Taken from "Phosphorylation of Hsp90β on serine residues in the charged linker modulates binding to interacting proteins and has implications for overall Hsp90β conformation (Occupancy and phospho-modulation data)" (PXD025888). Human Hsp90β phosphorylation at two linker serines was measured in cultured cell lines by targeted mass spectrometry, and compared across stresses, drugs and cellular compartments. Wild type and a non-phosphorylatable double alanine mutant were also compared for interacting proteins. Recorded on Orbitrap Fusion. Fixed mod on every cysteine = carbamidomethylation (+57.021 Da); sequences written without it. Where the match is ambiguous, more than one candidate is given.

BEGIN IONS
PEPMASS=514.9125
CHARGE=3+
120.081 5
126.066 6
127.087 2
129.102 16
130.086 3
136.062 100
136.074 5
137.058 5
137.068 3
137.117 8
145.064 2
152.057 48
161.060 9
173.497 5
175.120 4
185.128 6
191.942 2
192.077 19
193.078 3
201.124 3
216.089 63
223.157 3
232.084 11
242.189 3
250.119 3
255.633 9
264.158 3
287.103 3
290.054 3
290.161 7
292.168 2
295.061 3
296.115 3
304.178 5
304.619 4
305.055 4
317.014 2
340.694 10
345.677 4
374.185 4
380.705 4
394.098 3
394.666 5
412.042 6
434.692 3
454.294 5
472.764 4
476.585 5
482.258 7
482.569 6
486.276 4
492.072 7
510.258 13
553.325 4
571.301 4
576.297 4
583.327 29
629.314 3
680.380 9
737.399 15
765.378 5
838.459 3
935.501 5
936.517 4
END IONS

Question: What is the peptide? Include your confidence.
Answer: HR(+10.01)HS(+79.97)PTGPPGFPR(+10.01)
Certainty: high

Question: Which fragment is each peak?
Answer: 583.327 [y5] | 737.399 [y7] | 510.258 [b4-H3PO4] | 340.694 [y6²⁺] | 680.380 [y6] | 255.633 [b4-H3PO4²⁺] | 482.258 [prec-H3PO4³⁺] | 185.128 [y1] | 120.081 [F immonium] | 765.378 [b7-H3PO4] | 935.501 [y9] | 304.178 [b2] | 394.666 [b6-H2O²⁺] | 486.276 [y4] | 936.517 [y9 M+1] | 571.301 [y11-H3PO4²⁺] | 304.619 [b4²⁺] | 838.459 [y8] | 292.168 [y5²⁺]